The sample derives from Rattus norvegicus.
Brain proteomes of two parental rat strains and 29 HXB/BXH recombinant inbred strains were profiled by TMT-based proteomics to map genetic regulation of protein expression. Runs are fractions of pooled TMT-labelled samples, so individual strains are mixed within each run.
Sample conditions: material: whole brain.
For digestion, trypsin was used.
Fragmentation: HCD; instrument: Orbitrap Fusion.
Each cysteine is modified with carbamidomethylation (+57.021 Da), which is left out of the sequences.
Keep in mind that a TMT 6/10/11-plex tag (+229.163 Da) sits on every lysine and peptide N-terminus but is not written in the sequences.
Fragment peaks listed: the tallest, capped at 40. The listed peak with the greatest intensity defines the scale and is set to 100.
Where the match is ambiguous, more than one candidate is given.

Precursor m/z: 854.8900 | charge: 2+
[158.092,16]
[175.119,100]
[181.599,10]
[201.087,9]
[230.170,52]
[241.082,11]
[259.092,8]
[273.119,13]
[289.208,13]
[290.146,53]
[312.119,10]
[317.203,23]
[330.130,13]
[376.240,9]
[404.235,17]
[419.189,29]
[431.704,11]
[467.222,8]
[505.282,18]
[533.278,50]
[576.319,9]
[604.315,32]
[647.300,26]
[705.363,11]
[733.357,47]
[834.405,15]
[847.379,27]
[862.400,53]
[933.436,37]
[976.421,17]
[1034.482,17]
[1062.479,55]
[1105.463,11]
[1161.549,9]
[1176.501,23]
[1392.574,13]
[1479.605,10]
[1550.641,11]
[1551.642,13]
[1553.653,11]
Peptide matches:
* SSEAEEAEVEEDR: 99%
Formula: C65[13C]4H110N17[15N]O32; Calculated monoisotopic mass: 1707.7638 Da; Precursor error: +1.0 ppm; Matched intensity: 92%; Bonds covered: 12 of 12; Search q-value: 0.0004; Protein match: Transcription elongation factor SPT5 (Supt5h, A0A8I5ZR84); Position in protein: 18-30; Organism: Rattus norvegicus; Precursor neutral mass: 1707.765 Da; Order taken from the database: none
Peak identities:
[158.092,16] <y1-NH3>
[175.119,100] <y1>
[181.599,10] <unknown>
[201.087,9] <internal-EA>
[230.170,52] <whole tag>
[241.082,11] <internal-EE-H2O>
[259.092,8] <internal-EE>
[273.119,13] <y2-NH3>
[289.208,13] <a1>
[290.146,53] <y2>
[312.119,10] <internal-EAE-H2O>
[317.203,23] <b1>
[330.130,13] <internal-EAE>
[376.240,9] <a2>
[404.235,17] <b2>
[419.189,29] <y3>
[431.704,11] <unknown>
[467.222,8] <unknown>
[505.282,18] <a3>
[533.278,50] <b3>
[576.319,9] <a4>
[604.315,32] <b4>
[647.300,26] <y5>
[705.363,11] <a5>
[733.357,47] <b5>
[834.405,15] <a6>
[847.379,27] <y7>
[862.400,53] <b6>
[933.436,37] <b7>
[976.421,17] <y8>
[1034.482,17] <a8>
[1062.479,55] <b8>
[1105.463,11] <y9>
[1161.549,9] <b9>
[1176.501,23] <y10>
[1392.574,13] <y12>
[1479.605,10] <unknown>
[1550.641,11] <unknown>
[1551.642,13] <unknown>
[1553.653,11] <unknown>